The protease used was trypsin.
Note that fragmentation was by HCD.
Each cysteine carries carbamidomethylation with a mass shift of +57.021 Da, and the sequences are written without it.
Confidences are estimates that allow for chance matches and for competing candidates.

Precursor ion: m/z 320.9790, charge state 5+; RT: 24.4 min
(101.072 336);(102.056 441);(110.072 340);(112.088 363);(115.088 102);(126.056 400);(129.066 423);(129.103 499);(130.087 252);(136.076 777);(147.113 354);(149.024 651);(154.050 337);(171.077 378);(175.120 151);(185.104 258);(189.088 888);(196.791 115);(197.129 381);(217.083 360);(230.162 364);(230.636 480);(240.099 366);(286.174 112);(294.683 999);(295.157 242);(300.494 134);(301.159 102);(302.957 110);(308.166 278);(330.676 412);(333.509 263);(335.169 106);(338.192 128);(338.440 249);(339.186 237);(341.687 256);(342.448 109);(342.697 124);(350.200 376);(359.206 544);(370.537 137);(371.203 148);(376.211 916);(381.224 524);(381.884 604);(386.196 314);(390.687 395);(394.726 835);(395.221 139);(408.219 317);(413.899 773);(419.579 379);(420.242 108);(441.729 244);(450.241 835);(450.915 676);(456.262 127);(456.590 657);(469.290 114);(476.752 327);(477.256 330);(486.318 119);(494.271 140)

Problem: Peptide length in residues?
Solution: The peptide is 13 residues long.

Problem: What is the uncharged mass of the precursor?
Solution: A neutral mass of 1599.859 Da follows from (m/z − 1.00728) × 5.

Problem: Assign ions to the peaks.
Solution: {"147.113": "y1 +K", "230.162": "y3^2 +RR", "294.683": "y4^2 +E", "196.791": "y4^3", "359.206": "y5^2 +E", "394.726": "y6^2 +A", "494.271": "y8^2 +AQ", "381.884": "y9^3 +R", "419.579": "y10^3 +I", "217.083": "b2 +SE", "129.103": "y1-H2O", "130.087": "y1-NH3", "286.174": "y4-NH3^2", "350.200": "y5-H2O^2", "450.241": "y7-NH3^2", "189.088": "a2", "469.290": "internal-QIRA", "101.072": "imm. Q", "102.056": "imm. E", "112.088": "imm. R-NH3"}

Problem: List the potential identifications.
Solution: SEQIRAQAEERRK
Est. probability: 99%